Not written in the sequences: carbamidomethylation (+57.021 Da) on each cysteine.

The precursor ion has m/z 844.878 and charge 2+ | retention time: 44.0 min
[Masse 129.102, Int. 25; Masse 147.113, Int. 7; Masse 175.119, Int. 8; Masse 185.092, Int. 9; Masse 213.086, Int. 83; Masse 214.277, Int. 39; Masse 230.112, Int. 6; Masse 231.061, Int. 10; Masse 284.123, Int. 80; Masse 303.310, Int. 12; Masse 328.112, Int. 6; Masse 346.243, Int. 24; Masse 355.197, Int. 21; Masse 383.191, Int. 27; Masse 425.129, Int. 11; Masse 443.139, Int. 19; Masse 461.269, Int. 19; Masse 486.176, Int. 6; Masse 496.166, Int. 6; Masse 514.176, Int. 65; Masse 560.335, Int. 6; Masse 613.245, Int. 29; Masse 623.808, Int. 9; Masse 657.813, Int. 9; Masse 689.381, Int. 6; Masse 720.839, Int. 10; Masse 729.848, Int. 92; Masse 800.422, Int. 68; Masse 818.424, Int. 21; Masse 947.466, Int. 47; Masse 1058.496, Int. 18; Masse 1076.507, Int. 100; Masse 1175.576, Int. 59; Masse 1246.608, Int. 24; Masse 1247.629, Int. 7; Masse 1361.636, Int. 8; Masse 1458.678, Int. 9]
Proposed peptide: DDPDAVEEEEVDAKK
Conf.: 99%
Other contenders: -
Modified residues: none
Explained intensity: 83%
Order not fixed by the main ion series: A13-K14
Assigned peaks:
mz,ion
129.102,y(1)-18
147.113,y(1)
185.092,internal DP-28
213.086,internal DP
231.061,b(2)
284.123,internal PDA
328.112,b(3)
346.243,y(3)
383.191,internal PDAV
425.129,b(4)-18
443.139,b(4)
461.269,y(4)
496.166,b(5)-18
514.176,b(5)
560.335,y(5)
613.245,b(6)
623.808,y(11)^2
689.381,y(6)
720.839,y(13)-18^2
729.848,y(13)^2
818.424,y(7)
947.466,y(8)
1058.496,y(9)-18
1076.507,y(9)
1175.576,y(10)
1246.608,y(11)
1361.636,y(12)
1458.678,y(13)

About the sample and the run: Protease: trypsin. Source instrument: Q Exactive HF.